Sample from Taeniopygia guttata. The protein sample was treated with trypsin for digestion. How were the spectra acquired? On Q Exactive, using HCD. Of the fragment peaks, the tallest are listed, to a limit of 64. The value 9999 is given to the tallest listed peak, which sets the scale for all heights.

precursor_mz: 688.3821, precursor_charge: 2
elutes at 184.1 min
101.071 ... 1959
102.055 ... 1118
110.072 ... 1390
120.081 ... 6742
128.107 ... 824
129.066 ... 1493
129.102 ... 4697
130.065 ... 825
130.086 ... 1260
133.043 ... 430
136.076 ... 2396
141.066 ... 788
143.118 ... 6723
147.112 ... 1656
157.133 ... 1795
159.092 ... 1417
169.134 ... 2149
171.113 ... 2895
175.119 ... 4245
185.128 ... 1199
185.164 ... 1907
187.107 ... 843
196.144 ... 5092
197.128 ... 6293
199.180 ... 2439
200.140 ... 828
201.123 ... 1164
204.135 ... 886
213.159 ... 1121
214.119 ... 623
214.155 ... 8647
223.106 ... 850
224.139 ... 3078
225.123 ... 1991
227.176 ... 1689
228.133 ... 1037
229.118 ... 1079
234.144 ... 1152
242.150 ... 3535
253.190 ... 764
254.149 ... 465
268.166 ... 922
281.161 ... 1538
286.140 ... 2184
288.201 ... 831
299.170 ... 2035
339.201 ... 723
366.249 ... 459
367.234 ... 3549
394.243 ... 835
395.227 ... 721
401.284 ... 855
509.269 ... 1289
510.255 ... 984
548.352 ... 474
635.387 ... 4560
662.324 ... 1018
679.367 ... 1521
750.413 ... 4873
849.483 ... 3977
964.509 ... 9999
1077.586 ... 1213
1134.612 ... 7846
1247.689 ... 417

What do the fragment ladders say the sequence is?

Precursor: m/z 688.3821; charge: 2+; neutral mass: 1374.750 Da.

y series, C-terminal end first, starting from the mass of water plus a proton (19.018):
y1 175.119: +156.101 = R
y2 288.201: +113.082 = L/I
y3 401.284: +113.083 = L/I
y4 548.352: +147.068 = F
y5 635.387: +87.035 = S
y6 750.413: +115.026 = D
y7 849.483: +99.070 = V
y8 964.509: +115.026 = D
y9 1077.586: +113.077 = L/I
y10 1134.612: +57.026 = G
y11 1247.689: +113.077 = L/I
The gap from the last y ion to the whole peptide (MH+) is 128.07, which corresponds to Q

The b ladder begins at 1.007 (a proton) and is read from the N-terminus:
b2 242.150: +241.143 = maybe L/I + Q; order not shown
b3 299.170: +57.020 = G

The peptide assignment is QLGIDVDSFLLR, for which the calculated mass is 1374.751 Da. Caveat: nothing in these steps tells L from I.

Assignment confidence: 99%
Assigned peaks: 175.119 is y1 +R, 288.201 is y2 +L, 401.284 is y3 +L, 548.352 is y4 +F, 635.387 is y5 +S, 750.413 is y6 +D, 849.483 is y7 +V, 964.509 is y8 +D, 1077.586 is y9 +I, 1134.612 is y10 +G, 1247.689 is y11 +L, 242.150 is b2 +QL, 299.170 is b3 +G, 224.139 is b2-H2O, 225.123 is b2-NH3, 281.161 is b3-H2O, 394.243 is b4-H2O, 395.227 is b4-NH3, 509.269 is b5-H2O, 510.255 is b5-NH3, 101.071 is a1, 214.155 is a2, 679.367 is parent-H2O++, 143.118 is LG-CO internal, 171.113 is LG internal, 199.180 is LL-CO internal, 201.123 is ID-CO internal, 227.176 is LL internal, 229.118 is ID internal, 286.140 is GID internal, 120.081 is imm(F)